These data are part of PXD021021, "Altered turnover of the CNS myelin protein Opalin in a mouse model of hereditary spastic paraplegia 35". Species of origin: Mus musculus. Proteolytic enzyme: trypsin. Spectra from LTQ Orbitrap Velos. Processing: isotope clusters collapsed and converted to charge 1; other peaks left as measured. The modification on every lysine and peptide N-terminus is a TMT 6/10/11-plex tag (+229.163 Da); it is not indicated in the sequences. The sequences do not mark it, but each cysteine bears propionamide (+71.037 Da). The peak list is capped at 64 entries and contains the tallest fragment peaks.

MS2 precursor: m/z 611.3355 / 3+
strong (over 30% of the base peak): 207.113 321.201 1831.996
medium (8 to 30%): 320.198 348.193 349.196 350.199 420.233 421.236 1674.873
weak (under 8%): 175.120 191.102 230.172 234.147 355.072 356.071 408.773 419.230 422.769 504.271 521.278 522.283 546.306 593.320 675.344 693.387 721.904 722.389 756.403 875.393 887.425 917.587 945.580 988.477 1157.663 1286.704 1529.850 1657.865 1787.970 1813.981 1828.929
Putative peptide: KQETPDEVGSQR
ID confidence: 90%
Modified residues: only the fixed ones
Monoisotopic mass: 1830.9841 Da
Precursor mass error: +0.3 ppm
Cleavages seen: 7 of 11
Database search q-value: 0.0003
Taxon: Mus musculus
Order not shown by the fragments: K1-E3, P5-D6, S10-Q11
Marked peaks: [(175.120, "y(1)"), (230.172, "tag ion"), (422.769, "b(3) 2+"), (546.306, "y(5)"), (675.344, "y(6)"), (693.387, "b(8) 2+"), (721.904, "b(9) 2+"), (756.403, "b(10)-H2O 2+"), (887.425, "y(8)"), (917.587, "a(4)"), (945.580, "b(4)"), (988.477, "y(9)"), (1157.663, "b(6)"), (1286.704, "b(7)"), (1657.865, "b(11)"), (1831.996, "parent")]